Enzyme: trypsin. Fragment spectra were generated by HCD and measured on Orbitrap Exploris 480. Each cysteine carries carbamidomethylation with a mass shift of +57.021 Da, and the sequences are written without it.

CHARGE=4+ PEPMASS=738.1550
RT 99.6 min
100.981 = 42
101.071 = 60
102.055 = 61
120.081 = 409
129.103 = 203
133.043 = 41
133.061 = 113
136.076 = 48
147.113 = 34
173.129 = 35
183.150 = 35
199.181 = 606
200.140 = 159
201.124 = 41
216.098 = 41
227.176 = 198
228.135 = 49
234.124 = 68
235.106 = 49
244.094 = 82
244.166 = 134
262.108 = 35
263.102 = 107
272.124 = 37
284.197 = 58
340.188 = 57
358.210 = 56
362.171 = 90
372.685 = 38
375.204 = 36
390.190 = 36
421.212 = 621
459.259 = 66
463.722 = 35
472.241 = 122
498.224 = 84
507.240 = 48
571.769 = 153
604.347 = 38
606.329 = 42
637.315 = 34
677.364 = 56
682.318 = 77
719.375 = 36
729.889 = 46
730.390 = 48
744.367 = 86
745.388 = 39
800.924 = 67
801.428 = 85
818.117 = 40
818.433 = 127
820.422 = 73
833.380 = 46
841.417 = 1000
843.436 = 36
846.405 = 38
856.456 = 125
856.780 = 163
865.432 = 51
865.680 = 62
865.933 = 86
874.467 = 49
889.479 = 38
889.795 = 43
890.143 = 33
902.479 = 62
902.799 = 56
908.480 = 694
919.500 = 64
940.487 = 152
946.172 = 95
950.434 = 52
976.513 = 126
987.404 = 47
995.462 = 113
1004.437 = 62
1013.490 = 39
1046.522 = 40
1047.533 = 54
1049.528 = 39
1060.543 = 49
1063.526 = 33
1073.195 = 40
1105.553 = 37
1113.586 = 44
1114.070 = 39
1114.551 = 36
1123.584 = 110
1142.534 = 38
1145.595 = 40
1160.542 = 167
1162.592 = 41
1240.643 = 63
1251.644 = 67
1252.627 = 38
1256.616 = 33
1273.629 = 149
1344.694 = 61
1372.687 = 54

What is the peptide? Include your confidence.
IIGVDLLTNRFEQAKQFGVTDFVNPK (near certain)

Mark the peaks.
147.113: y1, 244.166: y2, 358.210: y3, 604.347: y5, 719.375: y6, 820.422: y7, 919.500: y8, 976.513: y9, 1123.584: y10, 1251.644: y11, 1113.586: y19^2, 818.117: y21^3, 856.456: y22^3, 889.479: y23^3, 908.480: y24^3, 946.172: y25^3, 227.176: b2, 284.197: b3, 129.103: y1-H2O, 902.479: y8-NH3, 1105.553: y10-H2O, 1344.694: b24-H2O^2, 199.181: a2, 272.124: int. GVD, 362.171: int. DFV, 101.071: immonium Q, 102.055: immonium E, 120.081: immonium F
Looks chimeric with: NFLAGSKDNVISQIPSQVQELAFPGSAK, 4+, precursor 737.14. Ions: 375.204: b3, 459.259: y5, 606.329: y6, 677.364: y7